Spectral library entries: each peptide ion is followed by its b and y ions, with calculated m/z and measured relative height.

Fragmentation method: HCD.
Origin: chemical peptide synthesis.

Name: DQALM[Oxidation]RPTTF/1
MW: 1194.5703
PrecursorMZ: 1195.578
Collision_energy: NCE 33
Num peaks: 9
244.093 32 b2
267.134 10 y2
315.130 100 b3
428.214 45 b4
465.234 67 y4
575.249 9 b5
621.336 26 y5
731.350 18 b6
1080.551 72 y9

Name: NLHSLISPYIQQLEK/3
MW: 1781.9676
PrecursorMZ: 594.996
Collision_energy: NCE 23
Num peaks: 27
147.113 8 y1
276.155 6 y2
365.193 3 b3
379.724 8 y6++
383.216 12 b7++
389.239 4 y3
431.743 18 b8++
452.225 2 b4
461.256 3 y7++
509.782 100 y8++
513.274 9 b9++
517.298 8 y4
553.298 21 y9++
565.309 11 b5
569.816 6 b10++
633.846 2 b11++
645.357 26 y5
678.393 19 b6
697.875 2 b12++
754.417 2 b13++
758.441 29 y6
765.425 37 b7
921.504 12 y7
1018.557 18 y8
1025.542 14 b9
1105.589 3 y9
1138.625 2 b10

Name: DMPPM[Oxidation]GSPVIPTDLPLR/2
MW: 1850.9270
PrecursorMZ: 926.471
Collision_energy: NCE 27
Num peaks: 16
247.075 2 b2
344.127 1 b3
385.256 2 y3
498.340 4 y4
645.237 1 b6
732.269 3 b7
754.911 2 y14++
803.437 100 y15++
811.467 12 y7
924.551 2 y8
1041.474 3 b10
1120.672 11 y10
1264.726 3 y12
1354.602 1 b13
1411.761 1 y13
1508.814 5 y14

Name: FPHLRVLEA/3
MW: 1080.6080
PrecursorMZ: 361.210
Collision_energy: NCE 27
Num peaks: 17
191.597 3 b3++
219.098 4 y2
245.128 28 b2
326.190 78 b5++
375.724 100 b6++
382.187 17 b3
419.251 24 y7++
432.266 91 b7++
467.777 32 y8++
495.271 2 b4
496.787 40 b8++
587.351 6 y5
651.373 15 b5
700.435 18 y6
750.441 32 b6
837.494 7 y7
863.525 8 b7

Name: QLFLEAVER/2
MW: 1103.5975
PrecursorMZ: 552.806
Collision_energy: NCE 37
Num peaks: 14
175.119 53 y1
242.150 22 b2
304.162 13 y2
358.701 1 y6++
389.218 14 b3
403.230 18 y3
432.235 1 y7++
474.267 85 y4
502.302 1 b4
603.310 89 y5
716.394 63 y6
863.462 100 y7
930.493 1 b8
976.546 9 y8

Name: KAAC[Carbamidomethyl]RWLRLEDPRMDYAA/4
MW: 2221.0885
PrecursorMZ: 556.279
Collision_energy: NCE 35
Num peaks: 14
161.092 12 y2
200.139 2 b2
467.247 6 b11+++
521.790 2 b8++
587.308 2 b5
633.654 44 b15+++
642.853 4 b10++
674.993 8 y16+++
688.008 21 b16+++
698.672 29 y17+++
700.367 100 b11++
711.688 12 b17+++
818.401 3 y13++
823.377 17 y7

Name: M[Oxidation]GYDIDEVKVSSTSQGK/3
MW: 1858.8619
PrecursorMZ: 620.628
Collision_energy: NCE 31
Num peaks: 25
147.113 19 y1
204.134 26 y2
205.064 35 b2
332.193 7 y3
368.127 31 b3
419.225 11 y4
461.254 30 y9++
483.154 15 b4
510.788 30 y10++
520.273 12 y5
575.309 19 y11++
596.238 5 b5
607.305 30 y6
632.823 72 y12++
689.365 52 y13++
694.337 100 y7
746.878 86 y14++
793.405 82 y8
828.410 44 y15++
840.308 5 b7
856.921 50 y16++
921.500 33 y9
939.376 5 b8
1020.568 5 y10
1264.638 6 y12

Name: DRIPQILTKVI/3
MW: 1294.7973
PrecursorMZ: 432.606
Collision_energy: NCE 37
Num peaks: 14
132.102 5 y1
231.170 4 y2
241.640 2 b4++
272.135 45 b2
305.669 3 b5++
359.265 12 y3
362.211 1 b6++
385.219 100 b3
460.313 16 y4
482.272 5 b4
573.397 6 y5
610.331 70 b5
723.415 10 b6
836.499 2 b7

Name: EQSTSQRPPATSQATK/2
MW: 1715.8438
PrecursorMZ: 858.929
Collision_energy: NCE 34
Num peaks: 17
147.113 31 y1
248.160 100 y2
258.108 27 b2
319.198 65 y3
534.288 33 y5
635.336 23 y6
730.379 21 y14++
794.408 30 y15++
817.380 82 b7
900.479 98 y9
1082.522 29 b10
1270.602 27 b12
1271.670 26 y12
1372.718 23 y13
1398.661 23 b13
1459.750 39 y14
1469.698 30 b14

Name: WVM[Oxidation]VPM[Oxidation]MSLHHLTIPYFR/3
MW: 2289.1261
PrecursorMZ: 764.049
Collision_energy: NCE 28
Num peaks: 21
175.119 7 y1
286.155 20 b2
433.190 44 b3
523.793 3 y8++
532.259 9 b4
582.303 22 y4
592.322 4 y9++
629.312 1 b5
691.314 1 b11++
695.388 4 y5
747.856 1 b12++
757.900 1 y12++
796.435 12 y6
831.418 4 y13++
879.945 100 y14++
909.519 11 y7
929.479 24 y15++
1002.996 38 y16++
1046.578 12 y8
1052.531 6 y17++
1183.637 5 y9

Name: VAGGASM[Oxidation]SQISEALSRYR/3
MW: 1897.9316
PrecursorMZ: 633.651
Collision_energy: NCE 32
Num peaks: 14
171.113 25 b2
175.119 11 y1
228.134 8 b3
285.156 2 b4
491.259 2 y8++
547.801 3 y9++
611.831 6 y10++
655.347 29 y11++
728.864 15 y12++
772.380 35 y13++
807.899 8 y14++
836.410 13 y15++
864.920 100 y16++
900.439 45 y17++

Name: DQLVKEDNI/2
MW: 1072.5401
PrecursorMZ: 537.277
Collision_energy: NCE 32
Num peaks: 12
132.102 19 y1
244.093 100 b2
246.145 5 y2
357.177 32 b3
456.245 9 b4
479.764 1 y8++
490.214 2 y4
618.309 27 y5
713.383 3 b6
717.378 27 y6
830.462 26 y7
942.453 9 b8

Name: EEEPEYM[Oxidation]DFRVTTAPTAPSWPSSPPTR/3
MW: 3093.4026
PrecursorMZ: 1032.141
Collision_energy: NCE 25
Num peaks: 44
175.119 2 y1
259.092 15 b2
371.198 9 y7++
373.219 1 y3
388.135 13 b3
464.238 5 y8++
470.272 19 y4
556.280 40 y10++
591.799 10 y11++
614.230 3 b5
644.336 7 y6
690.849 44 y13++
721.301 2 b11++
726.367 6 y14++
741.389 89 y7
771.824 3 b12++
777.294 3 b6
822.348 3 b13++
857.867 11 b14++
924.329 2 b7
927.468 9 y8
955.000 3 y18++
956.917 3 b16++
992.436 8 b17++
1014.500 13 y9
1028.534 6 y19++
1084.478 2 b19++
1086.048 3 y20++
1111.553 100 y10
1159.565 5 y21++
1177.518 1 b20++
1182.590 9 y11
1241.097 4 y22++
1283.638 7 y12
1342.526 2 b10
1354.145 11 y24++
1380.691 36 y13
1418.666 1 y25++
1451.728 5 y14
1542.642 1 b12
1552.775 2 y15
1643.689 3 b13
1714.726 10 b14
1983.864 2 b17